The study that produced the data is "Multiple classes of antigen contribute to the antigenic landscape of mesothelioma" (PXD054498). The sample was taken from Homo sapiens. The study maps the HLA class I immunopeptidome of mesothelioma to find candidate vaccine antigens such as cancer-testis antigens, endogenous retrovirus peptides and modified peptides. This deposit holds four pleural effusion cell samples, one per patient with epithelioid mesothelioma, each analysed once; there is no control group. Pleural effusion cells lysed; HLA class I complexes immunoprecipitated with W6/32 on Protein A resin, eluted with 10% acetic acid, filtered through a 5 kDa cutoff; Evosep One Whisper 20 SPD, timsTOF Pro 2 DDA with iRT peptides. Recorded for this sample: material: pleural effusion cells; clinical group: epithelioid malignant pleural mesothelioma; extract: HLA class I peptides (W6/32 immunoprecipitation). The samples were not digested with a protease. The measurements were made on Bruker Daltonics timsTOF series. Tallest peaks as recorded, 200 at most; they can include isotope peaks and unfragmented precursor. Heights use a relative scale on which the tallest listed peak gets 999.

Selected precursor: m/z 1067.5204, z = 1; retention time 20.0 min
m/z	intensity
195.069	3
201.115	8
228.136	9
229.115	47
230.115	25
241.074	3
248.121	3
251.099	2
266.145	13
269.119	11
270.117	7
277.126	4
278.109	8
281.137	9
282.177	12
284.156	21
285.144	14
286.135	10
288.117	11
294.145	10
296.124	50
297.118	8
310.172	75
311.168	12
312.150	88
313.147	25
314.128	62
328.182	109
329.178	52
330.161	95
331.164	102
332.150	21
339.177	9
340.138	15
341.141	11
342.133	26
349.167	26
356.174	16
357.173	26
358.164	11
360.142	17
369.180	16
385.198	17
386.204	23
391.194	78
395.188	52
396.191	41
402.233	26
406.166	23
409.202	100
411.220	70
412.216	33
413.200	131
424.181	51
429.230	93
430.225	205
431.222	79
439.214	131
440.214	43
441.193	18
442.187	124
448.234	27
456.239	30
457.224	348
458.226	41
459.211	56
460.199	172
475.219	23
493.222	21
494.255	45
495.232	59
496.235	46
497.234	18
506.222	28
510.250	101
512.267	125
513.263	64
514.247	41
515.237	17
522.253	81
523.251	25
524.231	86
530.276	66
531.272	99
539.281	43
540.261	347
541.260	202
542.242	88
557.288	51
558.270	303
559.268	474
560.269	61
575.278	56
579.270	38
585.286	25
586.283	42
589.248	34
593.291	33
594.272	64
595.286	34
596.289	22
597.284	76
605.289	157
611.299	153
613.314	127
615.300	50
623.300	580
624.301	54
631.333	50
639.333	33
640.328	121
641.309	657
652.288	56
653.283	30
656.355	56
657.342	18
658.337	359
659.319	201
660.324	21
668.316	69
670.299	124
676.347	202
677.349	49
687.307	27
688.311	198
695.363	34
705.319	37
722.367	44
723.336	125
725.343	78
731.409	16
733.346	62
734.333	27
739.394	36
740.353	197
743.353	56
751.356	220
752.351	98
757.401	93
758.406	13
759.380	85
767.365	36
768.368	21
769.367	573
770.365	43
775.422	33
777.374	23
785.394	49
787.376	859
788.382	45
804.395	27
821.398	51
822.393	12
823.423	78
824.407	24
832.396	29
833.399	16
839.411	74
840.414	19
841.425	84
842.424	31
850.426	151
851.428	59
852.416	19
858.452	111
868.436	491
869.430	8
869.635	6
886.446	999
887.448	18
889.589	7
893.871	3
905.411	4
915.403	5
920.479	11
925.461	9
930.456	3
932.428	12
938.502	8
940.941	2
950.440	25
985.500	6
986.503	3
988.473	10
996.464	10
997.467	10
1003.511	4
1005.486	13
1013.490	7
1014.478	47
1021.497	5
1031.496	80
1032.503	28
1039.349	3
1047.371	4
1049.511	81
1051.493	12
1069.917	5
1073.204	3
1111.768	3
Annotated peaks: 409.202 (y3), 510.250 (y4), 611.299 (y5), 740.353 (y6), 839.411 (y7), 229.115 (b2), 328.182 (b3), 457.224 (b4), 558.270 (b5), 659.319 (b6), 787.376 (b7), 886.446 (b8), 391.194 (y3-18), 493.222 (y4-17), 593.291 (y5-18), 594.272 (y5-17), 821.398 (y7-18), 920.479 (y8-18), 439.214 (b4-18), 540.261 (b5-18), 641.309 (b6-18), 769.367 (b7-18), 868.436 (b8-18), 429.230 (a4), 530.276 (a5), 759.380 (a7), 858.452 (a8), 1049.511 (p-18), 228.136 (internal QV), 230.115 (internal TQ), 311.168 (internal TQV-18), 312.150 (internal VET-18), 329.178 (internal TQV), 330.161 (internal VET), 430.225 (internal TTQV), 460.199 (internal ETTQ), 431.222 (internal TTQV iso1), 440.214 (b4-18 iso1), 458.226 (b4 iso1), 541.260 (b5-18 iso1), 660.324 (b6 iso1), 770.365 (b7-18 iso1), 788.382 (b7 iso1), 822.393 (y7-18 iso1), 840.414 (y7 iso1), 869.430 (b8-18 iso1), 887.448 (b8 iso1)
Call: EVVETTQVY (almost certain, 99%)
Formula: C47H74N10O18 | Theoretical neutral mass: 1066.5183 Da | Precursor mass error: -4.8 ppm | Intensity explained: 50% | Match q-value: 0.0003 | Protein: Plectin (PLEC, Q15149) | Position in protein: 3687-3695